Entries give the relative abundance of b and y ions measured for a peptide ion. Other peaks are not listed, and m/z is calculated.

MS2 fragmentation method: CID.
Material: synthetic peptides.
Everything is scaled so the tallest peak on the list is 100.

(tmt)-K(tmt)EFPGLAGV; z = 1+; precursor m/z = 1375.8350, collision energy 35
(513.303 2) y6+
(587.428 33) b1+
(660.372 2) y7+
(716.471 68) b2+
(863.539 100) b3+
(960.592 5) b4+
(1017.613 22) b5+
(1130.697 70) b6+
(1201.734 77) b7+
(1258.756 26) b8+

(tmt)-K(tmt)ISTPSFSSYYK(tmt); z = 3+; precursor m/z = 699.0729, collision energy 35
(294.218 8) b1++
(350.760 9) b2++
(351.705 2) y3++
(376.276 44) y1+
(394.276 28) b3++
(444.800 58) b4++
(536.842 46) b6++
(539.339 100) y2+
(587.428 19) b1+
(604.313 15) y8++
(610.376 70) b7++
(653.892 63) b8++
(654.837 38) y9++
(702.402 8) y3+
(778.940 37) b10++
(787.544 10) b3+
(789.434 54) y4+
(860.472 5) b11++
(876.466 53) y5+
(888.592 29) b4+
(985.645 1) b5+
(1023.535 14) y6+
(1072.677 5) b6+
(1110.567 10) y7+
(1207.620 29) y8+
(1219.745 3) b7+
(1306.777 1) b8+
(1308.667 3) y9+
(1395.699 5) y10+
(1508.783 2) y11+
(1556.872 2) b10+

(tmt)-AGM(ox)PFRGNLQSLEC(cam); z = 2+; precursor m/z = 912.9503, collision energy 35
(659.350 17) b10++
(702.866 17) b11++
(759.408 33) b12++
(823.930 100) b13++
(1320.636 17) y11+

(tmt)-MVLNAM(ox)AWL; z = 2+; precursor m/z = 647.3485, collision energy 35
(318.181 21) y2+
(361.211 3) b1+
(389.218 5) y3+
(460.279 5) b2+
(536.254 5) y4+
(573.363 26) b3+
(607.291 5) y5+
(687.406 5) b4+
(721.334 5) y6+
(758.443 8) b5+
(834.418 3) y7+
(905.479 23) b6+
(976.516 100) b7+

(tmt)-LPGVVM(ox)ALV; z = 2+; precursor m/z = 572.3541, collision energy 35
(343.254 67) b1+
(449.243 33) y4+
(548.311 17) y5+
(596.397 17) b4+
(695.465 33) b5+
(801.454 67) y8+
(842.501 33) b6+
(913.538 100) b7+

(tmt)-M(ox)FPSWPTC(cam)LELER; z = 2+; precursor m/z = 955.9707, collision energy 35
(377.206 18) b1+
(417.246 11) y3+
(460.729 26) y7++
(509.255 2) y8++
(524.274 20) b2+
(546.288 3) y4+
(602.295 8) y9++
(621.327 2) b3+
(645.811 3) y10++
(659.372 4) y5+
(694.337 5) y11++
(708.359 7) b4+
(767.872 8) y12++
(819.403 8) y6+
(894.438 29) b5+
(920.451 6) y7+
(991.491 1) b6+
(1017.503 70) y8+
(1092.539 6) b7+
(1203.583 15) y9+
(1252.569 6) b8+
(1290.615 9) y10+
(1365.653 3) b9+
(1387.667 100) y11+
(1494.696 6) b10+
(1534.736 30) y12+
(1736.823 11) b12+

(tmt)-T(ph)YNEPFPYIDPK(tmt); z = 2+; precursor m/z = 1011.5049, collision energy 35
(376.276 10) y1+
(411.184 3) b1+
(473.328 100) y2+
(574.248 1) b2+
(588.355 9) y3+
(603.342 3) y8++
(688.290 4) b3+
(701.440 4) y4+
(724.885 1) y10++
(817.333 23) b4+
(864.503 3) y5+
(914.386 3) b5+
(961.556 32) y6+
(1061.454 10) b6+
(1158.507 1) b7+
(1205.677 22) y8+
(1321.570 3) b8+
(1334.719 3) y9+
(1434.654 8) b9+
(1448.762 2) y10+
(1549.681 54) b10+
(1611.826 5) y11+

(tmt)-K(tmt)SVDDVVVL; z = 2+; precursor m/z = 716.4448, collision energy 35
(444.781 14) b4++
(502.295 36) b5++
(551.829 32) b6++
(587.428 6) b1+
(601.363 100) b7++
(650.897 83) b8++
(659.361 1) y6+
(1102.651 3) b6+
(1201.719 4) b7+

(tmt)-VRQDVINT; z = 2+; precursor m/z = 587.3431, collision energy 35
(234.108 3) y2+
(329.239 7) b1+
(364.716 67) b4++
(414.250 20) b5++
(446.261 1) y4+
(470.793 19) b6++
(485.340 3) b2+
(527.814 100) b7++
(561.288 1) y5+
(728.425 7) b4+
(827.494 8) b5+
(845.448 2) y7+
(940.578 15) b6+
(1054.621 1) b7+

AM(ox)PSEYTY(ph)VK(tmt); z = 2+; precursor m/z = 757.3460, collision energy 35
(376.276 7) y1+
(475.344 6) y2+
(532.207 2) b5+
(648.310 100) y8++
(695.271 5) b6+
(718.374 8) y3+
(721.827 2) y9++
(796.318 1) b7+
(819.422 8) y4+
(982.485 10) y5+
(1039.348 3) b8+
(1111.527 1) y6+
(1138.416 3) b9+
(1295.612 6) y8+

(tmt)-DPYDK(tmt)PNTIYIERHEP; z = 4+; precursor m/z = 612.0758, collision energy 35
(269.640 1) y4++
(345.197 9) b1+
(390.704 2) y6++
(442.250 2) b2+
(472.235 7) y7++
(528.777 1) y8++
(538.273 7) y4+
(539.303 59) b5++
(579.301 7) y9++
(587.829 9) b6++
(644.851 10) b7++
(667.316 7) y5+
(668.684 3) y14+++
(684.849 3) y11++
(688.710 12) b13+++
(695.374 40) b8++
(701.035 22) y15+++
(720.340 14) b4+
(734.397 22) b14+++
(751.916 28) b9++
(777.411 100) b15+++
(780.400 14) y6+
(833.448 11) b10++
(889.990 2) b11++
(943.463 23) y7+
(954.511 6) b12++
(1032.562 1) b13++
(1056.547 1) y8+

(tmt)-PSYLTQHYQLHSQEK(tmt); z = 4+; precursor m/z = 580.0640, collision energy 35
(253.163 1) y2++
(317.192 1) y3++
(327.223 1) b1+
(360.708 8) y4++
(366.875 4) y7+++
(376.276 42) y1+
(414.255 12) b2+
(421.229 7) y8+++
(429.238 13) y5++
(466.916 46) y9+++
(485.780 9) y6++
(505.318 55) y2+
(509.602 8) y10+++
(528.787 22) b7++
(533.282 32) b11+++
(543.284 41) y11+++
(549.809 46) y7++
(562.293 91) b12+++
(604.979 18) b13+++
(610.319 16) b8++
(631.341 86) y8++
(633.377 37) y3+
(635.334 8) y13+++
(647.993 33) b14+++
(664.344 7) y14+++
(674.348 50) b9++
(690.402 65) b4+
(699.870 100) y9++
(720.409 60) y4+
(730.890 67) b10++
(763.899 12) y10++
(791.450 26) b5+
(799.420 37) b11++
(814.423 18) y11++
(857.468 8) y5+
(919.509 32) b6+
(970.552 3) y6+
(971.486 1) b14++
(996.013 1) y14++
(1056.568 1) b7+
(1098.610 1) y7+